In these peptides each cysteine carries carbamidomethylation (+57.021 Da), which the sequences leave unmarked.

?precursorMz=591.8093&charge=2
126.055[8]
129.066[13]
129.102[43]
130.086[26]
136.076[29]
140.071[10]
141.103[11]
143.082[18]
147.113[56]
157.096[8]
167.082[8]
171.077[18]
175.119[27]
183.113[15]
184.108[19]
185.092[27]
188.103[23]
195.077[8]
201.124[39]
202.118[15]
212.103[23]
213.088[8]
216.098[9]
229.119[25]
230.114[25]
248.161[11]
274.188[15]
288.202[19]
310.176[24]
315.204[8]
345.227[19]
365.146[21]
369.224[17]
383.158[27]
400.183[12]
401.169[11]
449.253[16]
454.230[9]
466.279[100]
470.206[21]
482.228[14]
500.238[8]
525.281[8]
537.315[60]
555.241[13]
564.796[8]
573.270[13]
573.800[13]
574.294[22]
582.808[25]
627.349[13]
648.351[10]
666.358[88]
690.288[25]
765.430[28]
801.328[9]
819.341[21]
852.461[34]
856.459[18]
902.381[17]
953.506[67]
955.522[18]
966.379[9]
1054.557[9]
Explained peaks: y1 at 175.12 | y3 at 369.22 | y4 at 466.28 | y5 at 537.32 | y6 at 666.36 | y7 at 765.43 | y8 at 852.46 | y9 at 953.51 | y10 at 1054.56 | b2 at 230.11 | y4-NH3 at 449.25 | y6-H2O at 648.35 | b2-H2O at 212.10 | b2-NH3 at 213.09 | b4-H2O at 400.18 | b4-NH3 at 401.17 | b5-NH3 at 500.24 | a2 at 202.12 | parent-H2O++ at 582.81 | internal-VE-CO at 201.12 | internal-VE at 229.12
Candidates, best first:
1. QTTSVEAPPPR - 99%
Modifications: none
Formula: C50H83N15O18
Precursor mass error: -0.0 ppm
Matched intensity: 46%
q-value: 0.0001
Protein's organism: Bombyx mori
Order taken from the database: none

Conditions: Sample: Bombyx mori. Recorded for this sample: material: whole animal; time: egg, freshly laid (white); stage: egg. The proteins underwent trypsin digestion. Instrument used: Orbitrap Exploris 480. Fragmentation used: HCD.